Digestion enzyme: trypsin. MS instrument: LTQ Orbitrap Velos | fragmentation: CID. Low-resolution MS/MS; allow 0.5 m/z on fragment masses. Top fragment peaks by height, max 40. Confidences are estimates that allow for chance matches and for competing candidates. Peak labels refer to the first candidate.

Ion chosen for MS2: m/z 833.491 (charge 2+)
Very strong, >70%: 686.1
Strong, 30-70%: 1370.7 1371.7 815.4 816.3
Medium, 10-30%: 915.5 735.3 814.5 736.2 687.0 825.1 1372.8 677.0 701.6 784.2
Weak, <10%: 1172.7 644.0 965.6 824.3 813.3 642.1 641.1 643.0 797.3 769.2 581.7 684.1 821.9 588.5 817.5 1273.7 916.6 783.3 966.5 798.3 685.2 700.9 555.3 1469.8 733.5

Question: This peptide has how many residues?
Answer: 16 residues.

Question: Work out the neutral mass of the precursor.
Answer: It comes to 1664.967 Da, via (m/z − 1.00728) × 2.

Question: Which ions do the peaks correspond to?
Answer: 588.5 y5 | 701.6 y6 | 915.5 y8 | 1172.7 y11 | 1273.7 y12 | 1370.7 y13 | 686.1 y13^2+ | 1469.8 y14 | 735.3 y14^2+ | 784.2 y15^2+ | 965.6 b10 | 677.0 y13-H2O^2+ | 733.5 b8-H2O | 824.3 parent-H2O^2+ | 916.6 y8 M+1 | 966.5 b10 M+1 | 1371.7 y13 M+1

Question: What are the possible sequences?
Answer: VPVPTGSIVDLTVQLK
Confidence: 99%